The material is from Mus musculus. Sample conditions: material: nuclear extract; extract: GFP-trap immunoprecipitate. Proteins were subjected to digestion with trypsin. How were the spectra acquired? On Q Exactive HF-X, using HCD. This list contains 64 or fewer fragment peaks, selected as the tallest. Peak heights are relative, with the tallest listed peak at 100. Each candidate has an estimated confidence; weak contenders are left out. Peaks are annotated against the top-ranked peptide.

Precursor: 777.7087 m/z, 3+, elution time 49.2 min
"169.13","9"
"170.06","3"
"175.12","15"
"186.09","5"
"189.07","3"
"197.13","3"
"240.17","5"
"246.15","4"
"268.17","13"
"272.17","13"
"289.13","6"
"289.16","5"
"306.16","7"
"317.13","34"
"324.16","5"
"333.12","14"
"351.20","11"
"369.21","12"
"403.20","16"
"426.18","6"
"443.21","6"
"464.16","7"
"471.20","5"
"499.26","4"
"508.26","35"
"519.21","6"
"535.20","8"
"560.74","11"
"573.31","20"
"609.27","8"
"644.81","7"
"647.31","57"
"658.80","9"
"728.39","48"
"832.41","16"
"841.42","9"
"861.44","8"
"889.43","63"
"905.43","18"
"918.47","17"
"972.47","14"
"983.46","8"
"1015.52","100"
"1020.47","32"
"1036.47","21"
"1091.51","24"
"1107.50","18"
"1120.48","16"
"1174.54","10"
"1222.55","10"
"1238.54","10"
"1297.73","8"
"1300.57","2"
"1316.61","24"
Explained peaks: 175.12 y1 +R, 289.16 y2 +N, 647.31 y6, 324.16 y6++, 861.44 y8 +IT, 918.47 y9 +G, 1015.52 y10 +P, 508.26 y10++, 1120.48 b8, 560.74 b8++, 609.27 b9++ +P, 1316.61 b10 +V, 658.80 b10++, 499.26 y10-H2O++, 306.16 a2, 268.17 int(PGI), 351.20 int(PVPG), 369.21 int(PGIT)
Candidate: WFKDHYQDPVPGITPSSSNR
Certainty: 90%
Not ruled out: none
Formula: C105H151N29O32; Error: -1.6 ppm; Explained intensity: 42%; Backbone bonds with an ion: 8 of 19; Precursor neutral mass: 2330.104 Da; Order not shown by the fragments: W1-D8, I13-T14, P15-S18
Probably co-isolated: MGQM[+15.9949]AMGGAMGINNR (2+, m/z 777.84): 189.07 b2, 317.13 b3, 403.20 y3, 464.16 b4, 535.20 b5, 573.31 y5, 832.41 y8, 889.43 y9, 1020.47 y10, 1091.51 y11, 1238.54 y12